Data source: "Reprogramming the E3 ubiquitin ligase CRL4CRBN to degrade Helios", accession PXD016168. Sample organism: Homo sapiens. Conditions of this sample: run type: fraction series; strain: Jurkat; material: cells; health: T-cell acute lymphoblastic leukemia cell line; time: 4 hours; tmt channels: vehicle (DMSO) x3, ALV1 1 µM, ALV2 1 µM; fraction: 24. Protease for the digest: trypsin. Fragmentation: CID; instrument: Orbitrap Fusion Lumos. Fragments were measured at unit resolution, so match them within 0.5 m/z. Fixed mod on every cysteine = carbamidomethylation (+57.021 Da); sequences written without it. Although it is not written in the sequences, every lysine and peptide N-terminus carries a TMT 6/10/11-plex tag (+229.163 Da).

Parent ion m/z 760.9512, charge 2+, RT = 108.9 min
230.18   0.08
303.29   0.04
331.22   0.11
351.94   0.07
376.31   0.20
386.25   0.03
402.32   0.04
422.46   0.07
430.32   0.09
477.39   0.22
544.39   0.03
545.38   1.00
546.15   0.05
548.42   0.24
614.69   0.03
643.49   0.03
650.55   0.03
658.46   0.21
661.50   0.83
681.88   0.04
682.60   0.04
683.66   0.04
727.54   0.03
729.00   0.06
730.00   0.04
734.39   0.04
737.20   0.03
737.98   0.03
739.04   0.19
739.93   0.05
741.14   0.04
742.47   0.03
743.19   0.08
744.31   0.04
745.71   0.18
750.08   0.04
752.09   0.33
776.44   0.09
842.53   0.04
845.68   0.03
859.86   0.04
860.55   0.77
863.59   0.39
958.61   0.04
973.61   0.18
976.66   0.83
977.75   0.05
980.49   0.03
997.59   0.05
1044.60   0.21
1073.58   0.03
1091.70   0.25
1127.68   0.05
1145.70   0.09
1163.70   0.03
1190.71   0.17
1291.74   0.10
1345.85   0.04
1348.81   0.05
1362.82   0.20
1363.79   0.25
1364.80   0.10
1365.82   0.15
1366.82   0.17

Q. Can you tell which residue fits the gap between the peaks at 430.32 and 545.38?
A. The peaks are 115.06 apart, matching aspartate (D) with residue mass 115.03.

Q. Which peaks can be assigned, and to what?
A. a1 at 303.29 | b1 at 331.22 | y1 at 376.31 | a2 at 402.32 | b2 at 430.32 | y2 at 477.39 | b3 at 545.38 | y3 at 548.42 | y4-H2O at 643.49 | b4 at 658.46 | y4 at 661.50 | b5-H2O at 727.54 | p-H2O^2 at 752.09 | y5 at 776.44 | b6-H2O at 842.53 | y6-H2O at 845.68 | b6 at 860.55 | y6 at 863.59 | y7-H2O at 958.61 | b7 at 973.61 | y7 at 976.66 | y7+i at 977.75 | b8 at 1044.60 | y8-H2O at 1073.58 | y8 at 1091.70 | b9-H2O at 1127.68 | b9 at 1145.70 | y9 at 1190.71

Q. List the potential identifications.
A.
1. TVDISDLATK | confident, 99%

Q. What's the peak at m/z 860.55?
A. The m/z 860.55 peak is b6, meaning the first 6 residues (TVDISD), charge 1+.